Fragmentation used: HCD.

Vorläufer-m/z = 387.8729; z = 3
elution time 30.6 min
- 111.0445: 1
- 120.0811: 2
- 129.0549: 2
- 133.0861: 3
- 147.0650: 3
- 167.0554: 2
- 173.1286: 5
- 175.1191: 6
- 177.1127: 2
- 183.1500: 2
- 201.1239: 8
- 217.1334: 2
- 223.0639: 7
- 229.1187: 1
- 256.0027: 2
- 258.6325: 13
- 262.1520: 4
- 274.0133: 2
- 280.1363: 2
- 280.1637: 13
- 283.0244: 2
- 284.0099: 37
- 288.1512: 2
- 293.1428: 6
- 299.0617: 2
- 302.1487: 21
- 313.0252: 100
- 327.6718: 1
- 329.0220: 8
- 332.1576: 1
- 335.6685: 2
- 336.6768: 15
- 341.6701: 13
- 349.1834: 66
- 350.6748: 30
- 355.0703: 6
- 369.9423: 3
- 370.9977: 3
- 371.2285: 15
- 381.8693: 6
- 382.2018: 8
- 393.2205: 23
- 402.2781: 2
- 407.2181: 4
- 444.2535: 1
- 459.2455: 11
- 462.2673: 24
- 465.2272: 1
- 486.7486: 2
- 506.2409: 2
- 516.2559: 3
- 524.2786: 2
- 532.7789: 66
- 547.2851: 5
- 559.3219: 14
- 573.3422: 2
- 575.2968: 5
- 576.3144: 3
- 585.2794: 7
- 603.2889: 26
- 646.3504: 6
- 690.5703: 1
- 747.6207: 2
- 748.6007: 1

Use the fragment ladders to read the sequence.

The precursor at m/z 387.8729 with charge 3+ has a neutral mass of 1160.597 Da.

y series from the C-terminal end, starting value H2O + H+ (19.018):
y1 175.1191: +156.1013 = R
y2 262.1520: +87.0329 = S
y3 349.1834: +87.0314 = S
y4 462.2673: +113.0839 = L/I
y5 559.3219: +97.0546 = P
y6 646.3504: +87.0285 = S
From the last y ion up to MH+: 515.25 = residues left unassigned

Stepping through the b ions from the N-terminus, beginning from a proton (1.007):
b? 516.2559: +515.2486 = residues left unassigned
b? 603.2889: +87.0330 = S

So far the sequence reads [515.2486 Da]SPLSSR, with masses in place of the unread parts. Leu and Ile weigh the same, so both are written L.

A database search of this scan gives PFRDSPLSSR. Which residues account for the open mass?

515.2486 = PFRD (calculated 515.249)
Total: 1160.594 Da calculated, 1160.597 Da from the precursor.

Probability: 0.99
Ions assigned:
| m/z | ion |
|---|---|
| 532.7789 | y9++ |
| 349.1834 | y3 |
| 350.6748 | b6++ |
| 603.2889 | b5 |
| 462.2673 | y4 |
| 302.1487 | b5++ |
| 559.3219 | y5 |
| 341.6701 | b6-H2O++ |
| 280.1637 | y5++ |
| 258.6325 | b4++ |
| 459.2455 | y8++ |
| 382.2018 | p-H2O+++ isotope |
| 201.1239 | int. LS |
| 585.2794 | b5-H2O |
| 293.1428 | b5-H2O++ |
| 175.1191 | y1 |
| 381.8693 | p-H2O+++ |
| 646.3504 | y6 |
| 173.1286 | int. LS-CO |
| 575.2968 | a5 |
| 407.2181 | b7++ |
| 262.1520 | y2 |
| 516.2559 | b4 |
| 217.1334 | a2 |
| 120.0811 | imm. F |
| 332.1576 | y3-NH3 |
| 444.2535 | y4-H2O |